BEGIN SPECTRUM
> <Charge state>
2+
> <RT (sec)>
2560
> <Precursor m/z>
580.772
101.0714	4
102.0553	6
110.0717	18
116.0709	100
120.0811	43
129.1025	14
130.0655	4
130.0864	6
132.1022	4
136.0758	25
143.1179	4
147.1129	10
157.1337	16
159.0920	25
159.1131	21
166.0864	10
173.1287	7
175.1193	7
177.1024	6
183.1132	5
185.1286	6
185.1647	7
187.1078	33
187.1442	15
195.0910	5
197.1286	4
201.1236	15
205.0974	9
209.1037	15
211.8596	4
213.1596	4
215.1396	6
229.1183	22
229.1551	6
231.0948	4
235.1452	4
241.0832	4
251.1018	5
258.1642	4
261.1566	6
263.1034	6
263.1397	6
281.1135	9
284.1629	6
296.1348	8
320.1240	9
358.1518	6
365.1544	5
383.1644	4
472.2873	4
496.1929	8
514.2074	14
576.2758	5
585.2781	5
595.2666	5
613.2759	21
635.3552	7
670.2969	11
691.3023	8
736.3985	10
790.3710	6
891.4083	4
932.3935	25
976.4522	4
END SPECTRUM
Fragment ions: y1 at 116.07; y2 at 229.16; b2 at 209.10; b3 at 296.13; b4 at 383.16; b5 at 514.21; b6 at 613.28; b7 at 670.30; b9 at 932.39; b4-H2O at 365.15; b5-H2O at 496.19; b6-H2O at 595.27; a6 at 585.28; int GFD at 320.12; imm. H at 110.07; imm. F at 120.08
Ranking: {"AHSSMVGFDLP": "very strong, 99%"}
Mods: none | Calculated monoisotopic mass: 1159.5332 Da | Intensity explained: 42% | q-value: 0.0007 | From protein: Phosphoglycerate kinase (PGK1, P00560) | Neutral mass: 1159.529 Da | Specificity: one end was not made by the enzyme

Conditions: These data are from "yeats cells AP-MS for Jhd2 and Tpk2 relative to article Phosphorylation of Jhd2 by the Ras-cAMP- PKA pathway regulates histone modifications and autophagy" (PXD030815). Species sampled: Saccharomyces cerevisiae. Conditions of this sample: material: affinity-purified protein complexes from cell lysate; medium: YPD rich medium; time: grown to OD600 1.0; extract: anti-FLAG or IgG bead affinity purification, on-bead trypsin digest. Protein digestion was performed with trypsin. Fragmentation was carried out by HCD, with Q Exactive HF as the instrument.